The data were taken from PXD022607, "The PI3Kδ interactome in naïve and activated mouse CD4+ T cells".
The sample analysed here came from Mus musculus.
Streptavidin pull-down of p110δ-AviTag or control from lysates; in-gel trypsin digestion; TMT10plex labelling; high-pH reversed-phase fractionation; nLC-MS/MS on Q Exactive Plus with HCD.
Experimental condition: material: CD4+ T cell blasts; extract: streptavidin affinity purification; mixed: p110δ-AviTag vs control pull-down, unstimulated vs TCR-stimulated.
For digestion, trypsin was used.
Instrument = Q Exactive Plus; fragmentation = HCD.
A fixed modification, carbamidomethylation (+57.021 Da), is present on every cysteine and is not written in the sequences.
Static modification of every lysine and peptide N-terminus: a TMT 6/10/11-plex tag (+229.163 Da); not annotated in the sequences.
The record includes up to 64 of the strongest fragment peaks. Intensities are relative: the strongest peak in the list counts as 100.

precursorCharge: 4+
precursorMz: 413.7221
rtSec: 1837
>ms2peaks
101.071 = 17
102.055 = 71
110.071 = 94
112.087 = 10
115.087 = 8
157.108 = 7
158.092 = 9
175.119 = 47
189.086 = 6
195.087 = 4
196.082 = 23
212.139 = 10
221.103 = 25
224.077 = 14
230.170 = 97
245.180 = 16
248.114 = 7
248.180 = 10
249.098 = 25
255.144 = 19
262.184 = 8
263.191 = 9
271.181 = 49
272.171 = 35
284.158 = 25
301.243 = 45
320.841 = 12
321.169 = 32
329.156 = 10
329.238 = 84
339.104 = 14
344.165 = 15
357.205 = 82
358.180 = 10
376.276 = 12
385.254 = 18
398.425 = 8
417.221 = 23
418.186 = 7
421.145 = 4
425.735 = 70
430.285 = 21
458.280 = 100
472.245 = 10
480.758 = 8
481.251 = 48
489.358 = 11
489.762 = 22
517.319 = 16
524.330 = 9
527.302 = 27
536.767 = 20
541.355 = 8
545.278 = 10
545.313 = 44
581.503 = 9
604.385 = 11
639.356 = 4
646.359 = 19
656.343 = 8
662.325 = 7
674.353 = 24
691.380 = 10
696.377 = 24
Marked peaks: 458.280 b(2), 230.170 intact tag, 110.071 imm H, 329.238 b(1), 357.205 y(6)(2+), 102.055 imm E, 425.735 y(7)(2+), 271.181 y(4)(2+), 481.251 y(8)-17(2+), 175.119 y(1), 301.243 a(1), 545.313 b(3), 272.171 y(2), 527.302 b(3)-18, 284.158 y(7)(3+), 696.377 y(6)-17, 674.353 b(4), 417.221 y(7)-17(2+), 489.762 y(8)(2+), 430.285 a(2), 646.359 a(4), 255.144 y(2)-17, 385.254 y(3), 101.071 imm Q, 517.319 a(3), 112.087 imm R-17, 545.278 y(9)-18(2+), 329.156 internal-GDR, 524.330 y(4)-17, 158.092 y(1)-17, 480.758 y(8)-18(2+), 656.343 b(4)-18, 541.355 y(4), 662.325 y(11)(2+), 157.108 y(1)-18, 195.087 internal-HG, 639.356 y(5)-17
Sequence: VESEQHGDRLPR
Confidence in the match: 0.99
Modifications: only the fixed ones | Formula: C66[13C]4H115N22[15N]O23 | Calculated monoisotopic mass: 1650.8641 Da | Matched intensity: 78% | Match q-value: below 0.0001 | Species: Mus musculus | Order not shown by the fragments: G7-D8